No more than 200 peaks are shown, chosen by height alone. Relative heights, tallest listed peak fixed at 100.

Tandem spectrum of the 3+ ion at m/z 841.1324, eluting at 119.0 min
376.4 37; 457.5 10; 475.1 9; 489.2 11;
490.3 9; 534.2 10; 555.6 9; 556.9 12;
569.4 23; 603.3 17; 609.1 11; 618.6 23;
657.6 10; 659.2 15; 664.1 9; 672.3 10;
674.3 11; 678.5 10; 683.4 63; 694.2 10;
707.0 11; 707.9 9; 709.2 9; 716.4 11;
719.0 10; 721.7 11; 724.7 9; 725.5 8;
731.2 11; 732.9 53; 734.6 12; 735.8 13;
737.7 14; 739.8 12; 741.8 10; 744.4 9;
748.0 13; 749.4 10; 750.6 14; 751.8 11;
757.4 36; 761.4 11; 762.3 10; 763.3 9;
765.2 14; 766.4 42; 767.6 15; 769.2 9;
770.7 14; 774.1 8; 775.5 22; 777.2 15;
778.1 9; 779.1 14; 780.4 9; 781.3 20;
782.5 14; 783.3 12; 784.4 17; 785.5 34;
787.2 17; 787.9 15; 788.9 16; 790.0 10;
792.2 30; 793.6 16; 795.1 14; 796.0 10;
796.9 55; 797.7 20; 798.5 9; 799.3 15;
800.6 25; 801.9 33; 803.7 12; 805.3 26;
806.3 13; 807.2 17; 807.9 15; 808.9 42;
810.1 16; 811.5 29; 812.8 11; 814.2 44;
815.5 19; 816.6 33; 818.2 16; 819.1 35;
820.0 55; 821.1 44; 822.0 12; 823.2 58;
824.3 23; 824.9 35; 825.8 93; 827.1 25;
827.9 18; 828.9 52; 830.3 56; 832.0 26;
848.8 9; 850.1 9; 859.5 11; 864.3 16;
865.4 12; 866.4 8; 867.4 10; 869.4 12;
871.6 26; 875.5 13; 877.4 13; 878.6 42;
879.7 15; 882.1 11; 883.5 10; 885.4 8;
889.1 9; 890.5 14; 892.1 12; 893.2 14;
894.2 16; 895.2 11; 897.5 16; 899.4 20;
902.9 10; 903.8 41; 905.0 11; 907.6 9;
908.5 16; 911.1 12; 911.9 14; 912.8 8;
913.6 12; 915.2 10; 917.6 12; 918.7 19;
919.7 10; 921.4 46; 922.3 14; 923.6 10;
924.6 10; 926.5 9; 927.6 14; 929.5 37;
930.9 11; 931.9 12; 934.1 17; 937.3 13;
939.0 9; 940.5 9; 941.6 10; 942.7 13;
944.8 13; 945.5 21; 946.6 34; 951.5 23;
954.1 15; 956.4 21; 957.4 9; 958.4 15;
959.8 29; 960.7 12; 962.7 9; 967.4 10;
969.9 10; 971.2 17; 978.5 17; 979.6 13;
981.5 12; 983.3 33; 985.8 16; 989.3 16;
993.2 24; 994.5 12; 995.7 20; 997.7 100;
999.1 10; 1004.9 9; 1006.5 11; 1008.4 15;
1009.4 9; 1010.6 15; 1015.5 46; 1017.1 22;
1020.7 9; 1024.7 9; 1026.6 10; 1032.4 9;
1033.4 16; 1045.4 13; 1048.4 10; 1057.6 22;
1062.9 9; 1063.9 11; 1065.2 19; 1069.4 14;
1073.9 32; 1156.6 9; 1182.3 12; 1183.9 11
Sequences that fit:
* [TMT6plex]-WLQLTHEVEVQYYNIK[TMT6plex]	99%
Modified residues: a TMT 6/10/11-plex tag on the N-terminus and a TMT 6/10/11-plex tag on K16
Formula: C113[13C]8H183N25[15N]2O31
Mass error: -1.1 ppm
Bond coverage: 9 of 15
Peaks accounted for: 825.8: y11++ | 683.4: b9++ | 796.9: b11++ | 732.9: b10++ | 878.6: b12++ | 766.4: y4 | 929.5: y5 | 376.4: y1 | 757.4: y10++ | 1073.9: b15++ | 1057.6: y6 | 603.3: y3 | 767.6: y4 isotope | 489.2: y2 | 1156.6: y7

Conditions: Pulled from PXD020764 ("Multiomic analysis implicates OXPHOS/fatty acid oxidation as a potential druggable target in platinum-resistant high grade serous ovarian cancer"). The material is from Homo sapiens. The peptides come from proteins digested with trypsin. Data were collected with CID fragmentation on Orbitrap Fusion. Fragments were measured at unit resolution, so match them within 0.5 m/z.